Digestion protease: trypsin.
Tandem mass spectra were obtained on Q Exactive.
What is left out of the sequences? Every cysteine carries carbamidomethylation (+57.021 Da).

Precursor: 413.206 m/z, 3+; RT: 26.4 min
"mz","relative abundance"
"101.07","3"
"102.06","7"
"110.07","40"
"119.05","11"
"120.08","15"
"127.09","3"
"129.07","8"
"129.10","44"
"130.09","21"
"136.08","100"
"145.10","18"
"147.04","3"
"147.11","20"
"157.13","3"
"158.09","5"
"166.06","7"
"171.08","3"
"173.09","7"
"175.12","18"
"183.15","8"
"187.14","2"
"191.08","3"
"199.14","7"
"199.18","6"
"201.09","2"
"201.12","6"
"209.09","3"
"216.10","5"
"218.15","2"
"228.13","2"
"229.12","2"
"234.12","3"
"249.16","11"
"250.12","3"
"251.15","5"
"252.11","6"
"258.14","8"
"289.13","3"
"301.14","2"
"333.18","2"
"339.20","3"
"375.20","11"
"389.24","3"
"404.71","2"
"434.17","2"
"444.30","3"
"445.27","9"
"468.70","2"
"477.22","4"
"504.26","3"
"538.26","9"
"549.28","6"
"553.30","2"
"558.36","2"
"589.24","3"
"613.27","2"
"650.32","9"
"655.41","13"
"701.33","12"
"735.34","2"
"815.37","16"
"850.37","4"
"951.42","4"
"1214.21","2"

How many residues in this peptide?
10 residues long.

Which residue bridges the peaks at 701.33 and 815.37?
It works out to 114.04, which fits asparagine (N) (residue mass 114.04).

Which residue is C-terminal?
The residue is arginine (R).

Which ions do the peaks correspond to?
m/z 102.06: imm E
m/z 110.07: imm H
m/z 136.08: imm Y
m/z 145.10: a2
m/z 158.09: y1-NH3
m/z 173.09: b2
m/z 175.12: y1
m/z 201.09: internal AE
m/z 251.15: internal IH
m/z 252.11: internal HN
m/z 375.20: y3
m/z 538.26: y4
m/z 701.33: y5
m/z 815.37: y6

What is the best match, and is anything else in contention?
{"TAIHNYYAER": "99%"}

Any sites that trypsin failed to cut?
Zero missed sites.